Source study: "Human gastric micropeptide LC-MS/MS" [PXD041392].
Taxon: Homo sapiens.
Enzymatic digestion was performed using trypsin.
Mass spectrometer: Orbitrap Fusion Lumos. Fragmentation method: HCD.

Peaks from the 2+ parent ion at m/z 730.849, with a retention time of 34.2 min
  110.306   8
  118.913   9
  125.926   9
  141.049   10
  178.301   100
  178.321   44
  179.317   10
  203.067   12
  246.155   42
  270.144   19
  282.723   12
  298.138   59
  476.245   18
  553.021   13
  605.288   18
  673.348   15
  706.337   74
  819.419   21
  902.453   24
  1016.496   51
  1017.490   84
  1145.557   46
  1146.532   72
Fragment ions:
246.155 → y2+
476.245 → y4+
605.288 → y5+
706.337 → y6+
819.419 → y7+
902.453 → y8+
1016.496 → y9+
1145.557 → y10+
203.067 → b2+
298.138 → b3-H2O+
What it could be: {"DSLENT(-h2o)LTETEAR": 0.90}
Elemental formula: C59H97N17O26; Matched intensity: 47%; Backbone bonds with an ion: 9 of 12; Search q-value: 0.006; Measured neutral mass: 1459.683 Da; Order not fixed by the main ion series: D1-S2, T10-E11, A12-R13